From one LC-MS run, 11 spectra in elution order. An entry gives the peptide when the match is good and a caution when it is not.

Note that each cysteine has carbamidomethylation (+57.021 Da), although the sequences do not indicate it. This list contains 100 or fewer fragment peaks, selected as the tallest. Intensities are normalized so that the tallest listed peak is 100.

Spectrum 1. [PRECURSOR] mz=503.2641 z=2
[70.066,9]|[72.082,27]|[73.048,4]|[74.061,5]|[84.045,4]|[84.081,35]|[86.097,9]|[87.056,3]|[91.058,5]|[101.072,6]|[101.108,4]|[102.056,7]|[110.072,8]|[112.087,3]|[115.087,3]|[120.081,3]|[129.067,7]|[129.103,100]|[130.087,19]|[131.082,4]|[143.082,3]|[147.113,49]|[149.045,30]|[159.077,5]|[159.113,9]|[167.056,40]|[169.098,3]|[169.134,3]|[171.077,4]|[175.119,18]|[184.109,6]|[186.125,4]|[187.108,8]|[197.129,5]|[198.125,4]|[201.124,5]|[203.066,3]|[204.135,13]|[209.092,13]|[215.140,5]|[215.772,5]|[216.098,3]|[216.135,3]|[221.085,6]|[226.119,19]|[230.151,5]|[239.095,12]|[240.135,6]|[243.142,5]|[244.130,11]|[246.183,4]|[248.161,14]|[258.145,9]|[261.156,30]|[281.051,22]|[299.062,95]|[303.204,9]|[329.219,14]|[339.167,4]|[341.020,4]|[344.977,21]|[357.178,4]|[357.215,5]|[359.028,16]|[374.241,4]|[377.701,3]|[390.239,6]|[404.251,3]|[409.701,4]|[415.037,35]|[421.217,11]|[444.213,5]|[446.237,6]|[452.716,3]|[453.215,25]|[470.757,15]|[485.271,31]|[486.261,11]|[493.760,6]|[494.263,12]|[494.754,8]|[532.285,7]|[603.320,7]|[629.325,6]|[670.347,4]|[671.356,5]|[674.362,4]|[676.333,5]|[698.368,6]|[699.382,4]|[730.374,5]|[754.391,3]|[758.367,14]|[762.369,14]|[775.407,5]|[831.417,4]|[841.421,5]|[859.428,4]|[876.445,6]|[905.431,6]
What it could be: {"RETLEETK": 0.25, "anything else": 0.75}
Precursor neutral mass: 1004.514 Da
Peak assignments: [(74.06, "imm. T"), (84.05, "imm. E-H2O"), (84.08, "imm. K-NH3"), (86.10, "imm. L/I"), (101.11, "imm. K"), (102.06, "imm. E"), (112.09, "imm. R-NH3"), (129.10, "y1-H2O"), (130.09, "y1-NH3"), (147.11, "y1"), (230.15, "y2-H2O"), (248.16, "y2"), (494.26, "prec-H2O^2"), (494.75, "prec-NH3^2"), (629.33, "b5"), (730.37, "a6"), (758.37, "b6"), (831.42, "y7-H2O"), (841.42, "b7-H2O"), (859.43, "b7")]

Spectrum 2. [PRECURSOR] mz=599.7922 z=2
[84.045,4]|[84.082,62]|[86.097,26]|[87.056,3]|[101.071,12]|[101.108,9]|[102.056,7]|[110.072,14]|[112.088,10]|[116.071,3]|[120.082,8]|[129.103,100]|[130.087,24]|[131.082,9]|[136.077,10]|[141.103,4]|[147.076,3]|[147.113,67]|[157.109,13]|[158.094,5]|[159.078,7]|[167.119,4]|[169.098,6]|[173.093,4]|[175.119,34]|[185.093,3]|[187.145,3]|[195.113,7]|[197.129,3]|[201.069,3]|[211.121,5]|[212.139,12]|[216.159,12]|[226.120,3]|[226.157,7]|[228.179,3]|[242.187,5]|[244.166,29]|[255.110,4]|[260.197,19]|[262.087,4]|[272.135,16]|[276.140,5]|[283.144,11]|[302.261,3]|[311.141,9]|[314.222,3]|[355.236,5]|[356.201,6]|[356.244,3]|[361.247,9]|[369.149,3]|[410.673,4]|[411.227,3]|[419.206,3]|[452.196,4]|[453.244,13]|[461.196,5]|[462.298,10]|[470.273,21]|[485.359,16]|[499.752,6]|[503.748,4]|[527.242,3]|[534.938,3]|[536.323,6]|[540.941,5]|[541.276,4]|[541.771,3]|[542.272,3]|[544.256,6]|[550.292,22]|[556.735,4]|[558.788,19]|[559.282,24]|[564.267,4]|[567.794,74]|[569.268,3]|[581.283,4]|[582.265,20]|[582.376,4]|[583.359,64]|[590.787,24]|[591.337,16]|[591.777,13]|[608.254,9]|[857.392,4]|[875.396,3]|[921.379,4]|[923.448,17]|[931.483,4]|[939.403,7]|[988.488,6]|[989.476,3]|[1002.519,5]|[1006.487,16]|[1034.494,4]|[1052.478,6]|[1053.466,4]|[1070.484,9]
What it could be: not identified
Precursor neutral mass: 1197.570 Da

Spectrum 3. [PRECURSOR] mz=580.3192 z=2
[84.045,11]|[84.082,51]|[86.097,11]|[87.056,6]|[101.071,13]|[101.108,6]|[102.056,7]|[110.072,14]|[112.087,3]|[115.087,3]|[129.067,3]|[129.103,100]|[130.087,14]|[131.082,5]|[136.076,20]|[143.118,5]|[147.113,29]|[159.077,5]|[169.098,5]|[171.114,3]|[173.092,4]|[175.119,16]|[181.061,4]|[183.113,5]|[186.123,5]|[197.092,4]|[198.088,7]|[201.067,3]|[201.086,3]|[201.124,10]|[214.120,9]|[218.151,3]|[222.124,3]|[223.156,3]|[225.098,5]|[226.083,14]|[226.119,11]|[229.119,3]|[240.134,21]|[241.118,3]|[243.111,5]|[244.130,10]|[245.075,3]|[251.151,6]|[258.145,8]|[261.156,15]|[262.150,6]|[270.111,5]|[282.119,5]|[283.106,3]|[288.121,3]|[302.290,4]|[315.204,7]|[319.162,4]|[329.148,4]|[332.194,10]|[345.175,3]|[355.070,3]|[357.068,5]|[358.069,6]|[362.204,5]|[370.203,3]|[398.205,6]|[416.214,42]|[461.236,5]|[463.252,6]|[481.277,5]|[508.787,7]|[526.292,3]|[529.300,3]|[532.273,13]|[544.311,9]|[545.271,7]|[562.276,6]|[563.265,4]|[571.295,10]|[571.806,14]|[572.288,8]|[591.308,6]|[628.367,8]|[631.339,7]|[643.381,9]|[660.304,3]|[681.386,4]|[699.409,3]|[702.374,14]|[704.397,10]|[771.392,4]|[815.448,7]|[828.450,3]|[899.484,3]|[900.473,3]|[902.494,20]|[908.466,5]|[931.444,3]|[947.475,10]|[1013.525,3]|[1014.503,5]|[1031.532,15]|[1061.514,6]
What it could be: {"SLGSIAWGGRR": 0.50, "anything else": 0.50}
Precursor neutral mass: 1158.624 Da
Peak assignments: [(86.10, "imm. L/I"), (112.09, "imm. R-NH3"), (175.12, "y1"), (183.11, "b2-H2O"), (201.12, "b2"), (240.13, "b3-H2O"), (258.15, "b3"), (345.18, "b4"), (529.30, "b6"), (571.81, "prec-NH3^2"), (631.34, "y5"), (702.37, "y6"), (815.45, "y7"), (902.49, "y8")]
Another precursor seems to contribute: VNDQLQTTNK [z=2] - y1 147.11, b2 214.12, y2 261.16, y3 362.20, y4 463.25, y5 591.31, y6 704.40, y8 947.48, y9 1061.51

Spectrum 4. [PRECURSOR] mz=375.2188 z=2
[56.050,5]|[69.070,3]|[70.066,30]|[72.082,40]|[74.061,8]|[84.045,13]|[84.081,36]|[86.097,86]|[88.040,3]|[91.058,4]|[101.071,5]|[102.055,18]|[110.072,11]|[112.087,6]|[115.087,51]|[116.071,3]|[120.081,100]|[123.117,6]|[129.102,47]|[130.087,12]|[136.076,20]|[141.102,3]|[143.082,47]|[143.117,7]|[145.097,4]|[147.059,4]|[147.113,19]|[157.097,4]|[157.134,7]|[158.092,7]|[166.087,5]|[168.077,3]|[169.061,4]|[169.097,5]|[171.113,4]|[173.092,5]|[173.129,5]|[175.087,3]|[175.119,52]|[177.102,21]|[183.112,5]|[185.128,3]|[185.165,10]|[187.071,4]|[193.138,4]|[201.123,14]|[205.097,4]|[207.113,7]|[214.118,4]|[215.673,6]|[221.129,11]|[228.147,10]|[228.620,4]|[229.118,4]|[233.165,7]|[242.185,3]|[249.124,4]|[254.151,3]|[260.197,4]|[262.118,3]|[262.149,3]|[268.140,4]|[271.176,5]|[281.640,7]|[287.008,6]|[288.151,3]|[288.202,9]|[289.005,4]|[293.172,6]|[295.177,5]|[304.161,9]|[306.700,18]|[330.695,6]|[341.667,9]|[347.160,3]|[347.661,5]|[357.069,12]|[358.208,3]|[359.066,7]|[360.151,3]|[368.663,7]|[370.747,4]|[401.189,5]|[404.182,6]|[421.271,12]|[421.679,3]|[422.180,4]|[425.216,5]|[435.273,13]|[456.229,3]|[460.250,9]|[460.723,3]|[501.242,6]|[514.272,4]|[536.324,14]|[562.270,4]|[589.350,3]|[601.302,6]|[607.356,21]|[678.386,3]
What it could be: {"AAATFIR": 0.90}
Molecular formula: C34H56N10O9 | Share of listed intensity explained: 40% | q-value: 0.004 | Source protein: Proteasome subunit beta (Esi_0014_0173, D8LF06) | Precursor neutral mass: 748.423 Da
Peak assignments: [(74.06, "imm. T"), (86.10, "imm. L/I"), (112.09, "imm. R-NH3"), (115.09, "a2"), (120.08, "imm. F"), (143.08, "b2"), (158.09, "y1-NH3"), (175.12, "y1"), (214.12, "b3"), (271.18, "y2-NH3"), (288.20, "y2"), (295.18, "y5-H2O^2"), (330.70, "y6-H2O^2"), (435.27, "y3"), (536.32, "y4"), (589.35, "y5-H2O"), (607.36, "y5"), (678.39, "y6")]

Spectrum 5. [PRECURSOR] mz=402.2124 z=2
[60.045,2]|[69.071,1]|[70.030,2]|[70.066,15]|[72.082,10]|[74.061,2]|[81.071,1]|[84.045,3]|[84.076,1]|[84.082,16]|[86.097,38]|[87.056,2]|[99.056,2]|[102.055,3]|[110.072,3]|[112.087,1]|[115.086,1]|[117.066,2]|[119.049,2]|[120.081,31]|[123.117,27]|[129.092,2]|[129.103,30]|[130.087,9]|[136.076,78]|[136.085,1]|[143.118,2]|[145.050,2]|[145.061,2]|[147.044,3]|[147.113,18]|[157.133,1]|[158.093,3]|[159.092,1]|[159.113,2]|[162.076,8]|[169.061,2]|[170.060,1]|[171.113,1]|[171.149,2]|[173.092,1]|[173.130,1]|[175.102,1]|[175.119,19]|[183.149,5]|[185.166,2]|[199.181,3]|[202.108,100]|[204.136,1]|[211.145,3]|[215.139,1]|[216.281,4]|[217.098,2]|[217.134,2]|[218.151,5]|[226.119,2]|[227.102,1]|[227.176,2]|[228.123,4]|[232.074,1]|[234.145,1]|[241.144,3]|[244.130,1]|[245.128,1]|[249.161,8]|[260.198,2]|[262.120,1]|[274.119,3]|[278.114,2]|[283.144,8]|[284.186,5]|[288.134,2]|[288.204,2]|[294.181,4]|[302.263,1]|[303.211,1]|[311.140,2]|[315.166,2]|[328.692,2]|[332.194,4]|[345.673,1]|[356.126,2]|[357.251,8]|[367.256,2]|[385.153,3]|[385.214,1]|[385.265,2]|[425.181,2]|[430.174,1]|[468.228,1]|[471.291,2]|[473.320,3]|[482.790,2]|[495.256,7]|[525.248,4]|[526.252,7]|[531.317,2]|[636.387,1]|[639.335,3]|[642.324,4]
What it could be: unknown
Precursor neutral mass: 802.410 Da

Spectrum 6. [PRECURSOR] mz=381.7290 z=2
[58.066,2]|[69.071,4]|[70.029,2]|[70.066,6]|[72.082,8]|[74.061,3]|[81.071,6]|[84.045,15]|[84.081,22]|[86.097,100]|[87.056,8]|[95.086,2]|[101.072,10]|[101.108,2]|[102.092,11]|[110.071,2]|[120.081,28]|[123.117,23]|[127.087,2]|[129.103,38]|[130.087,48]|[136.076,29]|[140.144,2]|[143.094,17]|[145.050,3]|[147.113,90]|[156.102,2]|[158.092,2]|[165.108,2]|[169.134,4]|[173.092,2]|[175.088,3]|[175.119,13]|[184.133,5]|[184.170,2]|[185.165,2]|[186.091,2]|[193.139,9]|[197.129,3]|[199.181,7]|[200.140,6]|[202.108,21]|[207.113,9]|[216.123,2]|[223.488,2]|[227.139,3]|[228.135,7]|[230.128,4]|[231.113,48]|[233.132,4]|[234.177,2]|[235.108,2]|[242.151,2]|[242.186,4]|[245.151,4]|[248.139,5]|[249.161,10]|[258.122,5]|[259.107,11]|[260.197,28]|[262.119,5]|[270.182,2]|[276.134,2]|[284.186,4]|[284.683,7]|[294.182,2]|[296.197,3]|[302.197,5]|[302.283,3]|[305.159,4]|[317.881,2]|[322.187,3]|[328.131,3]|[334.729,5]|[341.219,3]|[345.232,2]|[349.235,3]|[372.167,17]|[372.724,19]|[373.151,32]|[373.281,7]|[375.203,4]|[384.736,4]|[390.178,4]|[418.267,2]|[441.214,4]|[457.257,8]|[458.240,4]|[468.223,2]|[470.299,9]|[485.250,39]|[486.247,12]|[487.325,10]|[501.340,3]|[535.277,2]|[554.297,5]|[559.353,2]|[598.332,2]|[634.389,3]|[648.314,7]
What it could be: no confident match
Precursor neutral mass: 761.443 Da

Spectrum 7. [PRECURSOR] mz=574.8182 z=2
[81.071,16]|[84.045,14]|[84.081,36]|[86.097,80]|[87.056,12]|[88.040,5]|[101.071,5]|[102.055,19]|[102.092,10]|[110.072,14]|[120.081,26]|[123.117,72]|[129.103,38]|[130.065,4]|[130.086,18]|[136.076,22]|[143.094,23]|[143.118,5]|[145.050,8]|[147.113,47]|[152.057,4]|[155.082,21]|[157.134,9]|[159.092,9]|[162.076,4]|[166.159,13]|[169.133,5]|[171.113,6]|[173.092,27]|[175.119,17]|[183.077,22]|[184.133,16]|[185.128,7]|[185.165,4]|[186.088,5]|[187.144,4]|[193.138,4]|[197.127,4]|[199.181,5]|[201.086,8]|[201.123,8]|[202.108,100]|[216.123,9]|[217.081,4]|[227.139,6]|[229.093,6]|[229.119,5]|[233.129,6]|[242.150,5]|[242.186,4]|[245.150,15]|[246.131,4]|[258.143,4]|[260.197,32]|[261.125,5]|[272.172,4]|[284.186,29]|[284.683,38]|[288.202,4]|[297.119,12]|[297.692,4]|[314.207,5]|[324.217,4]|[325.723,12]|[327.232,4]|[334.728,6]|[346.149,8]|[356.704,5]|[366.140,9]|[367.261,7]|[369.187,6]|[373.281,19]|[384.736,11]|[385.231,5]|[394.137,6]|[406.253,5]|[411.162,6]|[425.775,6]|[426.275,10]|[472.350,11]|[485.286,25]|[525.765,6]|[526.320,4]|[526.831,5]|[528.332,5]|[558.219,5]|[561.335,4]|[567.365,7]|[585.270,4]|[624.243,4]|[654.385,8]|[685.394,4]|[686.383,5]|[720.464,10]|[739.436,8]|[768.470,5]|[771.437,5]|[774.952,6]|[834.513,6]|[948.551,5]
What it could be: {"EANNFTVILK": 0.95}
Molecular formula: C52H85N13O16 | Share of listed intensity explained: 37% | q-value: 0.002 | Source protein: Argonaute 1 (AGO1, D7FQK3) | Precursor neutral mass: 1147.622 Da
Peak assignments: [(84.05, "imm. E-H2O"), (84.08, "imm. K-NH3"), (86.10, "imm. L/I"), (87.06, "imm. N"), (102.06, "a1"), (120.08, "imm. F"), (129.10, "y1-H2O"), (130.09, "y1-NH3"), (147.11, "y1"), (173.09, "a2"), (183.08, "b2-H2O"), (201.09, "b2"), (242.19, "y2-H2O"), (260.20, "y2"), (297.12, "b3-H2O"), (314.21, "int(TVI)"), (373.28, "y3"), (411.16, "b4-H2O"), (472.35, "y4"), (720.46, "y6"), (834.51, "y7"), (948.55, "y8")]

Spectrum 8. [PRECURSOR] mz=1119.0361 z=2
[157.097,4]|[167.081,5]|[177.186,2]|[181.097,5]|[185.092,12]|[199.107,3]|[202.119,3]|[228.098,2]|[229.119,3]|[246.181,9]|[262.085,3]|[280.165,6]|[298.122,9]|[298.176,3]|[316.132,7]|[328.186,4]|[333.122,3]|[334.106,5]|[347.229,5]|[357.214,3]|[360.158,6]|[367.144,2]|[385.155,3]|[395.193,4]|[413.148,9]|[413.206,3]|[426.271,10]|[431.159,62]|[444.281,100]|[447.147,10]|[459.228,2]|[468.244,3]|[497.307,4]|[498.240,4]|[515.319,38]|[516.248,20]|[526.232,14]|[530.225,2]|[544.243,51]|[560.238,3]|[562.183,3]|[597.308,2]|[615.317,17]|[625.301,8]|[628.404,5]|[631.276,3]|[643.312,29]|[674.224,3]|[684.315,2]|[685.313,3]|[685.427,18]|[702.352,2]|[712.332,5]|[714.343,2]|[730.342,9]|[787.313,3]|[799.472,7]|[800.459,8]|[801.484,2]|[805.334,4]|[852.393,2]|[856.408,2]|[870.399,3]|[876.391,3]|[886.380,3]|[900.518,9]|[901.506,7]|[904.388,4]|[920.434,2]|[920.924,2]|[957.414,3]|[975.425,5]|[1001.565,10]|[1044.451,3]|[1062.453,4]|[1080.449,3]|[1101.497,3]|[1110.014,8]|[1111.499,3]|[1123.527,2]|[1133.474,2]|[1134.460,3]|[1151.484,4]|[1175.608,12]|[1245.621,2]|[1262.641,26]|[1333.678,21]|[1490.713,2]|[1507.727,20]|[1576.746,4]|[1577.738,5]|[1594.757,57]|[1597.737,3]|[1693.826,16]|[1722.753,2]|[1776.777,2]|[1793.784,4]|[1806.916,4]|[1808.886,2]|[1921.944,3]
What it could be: no confident match
Precursor neutral mass: 2236.058 Da

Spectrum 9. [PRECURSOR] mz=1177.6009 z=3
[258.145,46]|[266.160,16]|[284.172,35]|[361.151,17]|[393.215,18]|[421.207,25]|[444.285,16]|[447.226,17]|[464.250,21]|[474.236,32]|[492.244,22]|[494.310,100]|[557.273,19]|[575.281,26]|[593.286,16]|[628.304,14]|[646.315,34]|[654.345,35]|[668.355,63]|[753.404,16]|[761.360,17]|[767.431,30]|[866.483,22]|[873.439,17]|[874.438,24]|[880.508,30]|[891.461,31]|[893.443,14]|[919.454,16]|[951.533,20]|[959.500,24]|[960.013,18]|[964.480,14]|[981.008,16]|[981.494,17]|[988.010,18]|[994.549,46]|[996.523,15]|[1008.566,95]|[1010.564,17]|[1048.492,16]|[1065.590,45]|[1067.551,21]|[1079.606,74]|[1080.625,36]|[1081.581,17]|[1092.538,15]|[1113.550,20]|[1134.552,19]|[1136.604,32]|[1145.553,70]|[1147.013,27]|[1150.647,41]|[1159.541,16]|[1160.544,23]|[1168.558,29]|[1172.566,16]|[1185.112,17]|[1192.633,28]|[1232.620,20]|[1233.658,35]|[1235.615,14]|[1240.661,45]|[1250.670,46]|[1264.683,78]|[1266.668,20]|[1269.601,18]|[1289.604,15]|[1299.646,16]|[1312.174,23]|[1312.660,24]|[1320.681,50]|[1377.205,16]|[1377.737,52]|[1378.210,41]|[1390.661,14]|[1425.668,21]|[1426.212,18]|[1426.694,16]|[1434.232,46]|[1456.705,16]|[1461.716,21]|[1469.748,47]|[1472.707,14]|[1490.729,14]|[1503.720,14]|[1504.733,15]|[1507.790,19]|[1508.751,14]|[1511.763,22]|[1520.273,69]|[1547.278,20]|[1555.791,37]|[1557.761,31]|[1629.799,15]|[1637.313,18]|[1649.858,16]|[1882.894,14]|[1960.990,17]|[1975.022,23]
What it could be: no reliable match
Precursor neutral mass: 3529.781 Da

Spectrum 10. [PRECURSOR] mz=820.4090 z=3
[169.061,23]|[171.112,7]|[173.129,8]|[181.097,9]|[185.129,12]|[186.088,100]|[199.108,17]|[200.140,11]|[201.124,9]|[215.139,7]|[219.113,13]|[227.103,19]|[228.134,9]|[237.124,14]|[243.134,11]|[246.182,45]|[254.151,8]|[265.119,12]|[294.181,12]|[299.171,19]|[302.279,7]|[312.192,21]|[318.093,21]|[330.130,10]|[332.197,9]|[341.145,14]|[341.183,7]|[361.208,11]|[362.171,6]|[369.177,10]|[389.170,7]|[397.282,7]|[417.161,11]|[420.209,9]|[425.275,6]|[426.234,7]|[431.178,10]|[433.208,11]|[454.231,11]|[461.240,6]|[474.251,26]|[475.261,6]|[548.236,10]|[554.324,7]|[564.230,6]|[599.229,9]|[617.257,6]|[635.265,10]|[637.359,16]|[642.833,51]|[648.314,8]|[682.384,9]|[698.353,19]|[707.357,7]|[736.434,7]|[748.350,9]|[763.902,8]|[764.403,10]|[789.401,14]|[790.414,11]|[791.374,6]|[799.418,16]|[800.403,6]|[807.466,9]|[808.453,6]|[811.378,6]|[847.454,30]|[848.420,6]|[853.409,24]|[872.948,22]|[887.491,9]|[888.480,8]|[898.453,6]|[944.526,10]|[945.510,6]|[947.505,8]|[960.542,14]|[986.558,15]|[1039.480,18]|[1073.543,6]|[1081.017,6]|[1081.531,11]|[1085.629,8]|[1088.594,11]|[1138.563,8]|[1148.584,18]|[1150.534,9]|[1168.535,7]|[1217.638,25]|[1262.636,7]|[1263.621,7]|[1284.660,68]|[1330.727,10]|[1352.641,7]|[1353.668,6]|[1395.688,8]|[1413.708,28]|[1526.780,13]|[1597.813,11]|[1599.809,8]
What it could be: no peptide assigned
Precursor neutral mass: 2458.205 Da

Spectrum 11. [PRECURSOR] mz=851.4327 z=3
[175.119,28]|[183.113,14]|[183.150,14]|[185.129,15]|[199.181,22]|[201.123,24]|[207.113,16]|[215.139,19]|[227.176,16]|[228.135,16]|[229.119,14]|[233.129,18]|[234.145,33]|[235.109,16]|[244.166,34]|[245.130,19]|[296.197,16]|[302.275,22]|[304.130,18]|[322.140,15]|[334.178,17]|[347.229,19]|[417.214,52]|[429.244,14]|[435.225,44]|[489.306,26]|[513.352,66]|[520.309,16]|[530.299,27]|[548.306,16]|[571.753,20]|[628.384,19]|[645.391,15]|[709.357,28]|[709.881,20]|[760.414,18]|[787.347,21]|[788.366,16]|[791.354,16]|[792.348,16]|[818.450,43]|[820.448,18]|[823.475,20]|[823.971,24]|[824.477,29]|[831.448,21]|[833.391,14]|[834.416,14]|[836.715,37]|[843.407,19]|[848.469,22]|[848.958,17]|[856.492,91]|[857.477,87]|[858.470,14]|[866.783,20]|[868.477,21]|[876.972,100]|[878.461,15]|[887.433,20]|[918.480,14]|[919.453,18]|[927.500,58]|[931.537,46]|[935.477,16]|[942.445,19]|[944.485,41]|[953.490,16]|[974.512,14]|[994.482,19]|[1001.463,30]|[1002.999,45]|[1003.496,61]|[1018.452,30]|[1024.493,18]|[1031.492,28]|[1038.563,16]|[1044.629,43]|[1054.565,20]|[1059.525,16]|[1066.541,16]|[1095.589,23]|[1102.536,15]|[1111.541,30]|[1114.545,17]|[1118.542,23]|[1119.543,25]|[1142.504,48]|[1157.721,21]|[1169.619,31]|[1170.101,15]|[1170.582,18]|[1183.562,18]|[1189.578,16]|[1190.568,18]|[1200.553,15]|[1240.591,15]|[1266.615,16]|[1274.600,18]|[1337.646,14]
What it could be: no reliable match
Precursor neutral mass: 2551.276 Da

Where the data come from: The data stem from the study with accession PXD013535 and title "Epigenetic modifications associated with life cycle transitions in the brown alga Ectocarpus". The sample material stems from Ectocarpus siliculosus. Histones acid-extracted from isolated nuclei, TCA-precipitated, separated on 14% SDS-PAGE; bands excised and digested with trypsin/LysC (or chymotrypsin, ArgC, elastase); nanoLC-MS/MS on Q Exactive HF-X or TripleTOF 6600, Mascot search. Experimental condition: strain: Ec32; material: histones from isolated nuclei; extract: acid-extracted histones, SDS-PAGE gel band, protease digest. Proteolysis was carried out with trypsin. Spectra from Q Exactive HF-X, fragmentation method HCD.